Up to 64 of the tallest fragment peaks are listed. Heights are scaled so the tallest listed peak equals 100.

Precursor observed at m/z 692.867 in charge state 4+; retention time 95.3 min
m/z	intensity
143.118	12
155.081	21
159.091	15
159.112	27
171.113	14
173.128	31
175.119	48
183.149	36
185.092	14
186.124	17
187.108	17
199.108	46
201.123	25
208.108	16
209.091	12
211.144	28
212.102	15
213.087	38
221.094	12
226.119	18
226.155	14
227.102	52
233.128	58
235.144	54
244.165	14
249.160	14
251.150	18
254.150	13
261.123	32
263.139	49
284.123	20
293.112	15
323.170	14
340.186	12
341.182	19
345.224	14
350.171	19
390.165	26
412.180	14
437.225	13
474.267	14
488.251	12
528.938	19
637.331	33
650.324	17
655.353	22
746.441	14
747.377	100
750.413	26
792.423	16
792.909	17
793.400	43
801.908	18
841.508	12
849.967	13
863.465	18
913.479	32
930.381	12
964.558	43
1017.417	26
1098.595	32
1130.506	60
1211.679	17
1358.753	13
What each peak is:
1130.506 b11
964.558 y9
637.331 y6-H2O
173.128 a2
201.123 b2
655.353 y6
341.182 b6-H2O²⁺
412.180 b4-H2O
474.267 y9-NH3²⁺
Interpretation: ISNDRLGSGDDISVYVIPLVHGNKLS
Estimated confidence: 60%
Lower-ranked matches: anything else (confidence 40%)
Measured neutral mass: 2767.439 Da

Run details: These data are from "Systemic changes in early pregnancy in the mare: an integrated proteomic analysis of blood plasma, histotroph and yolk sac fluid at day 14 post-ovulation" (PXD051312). The biological source of the sample is Equus caballus. The proteins were cleaved with trypsin. Method used for fragmentation: HCD.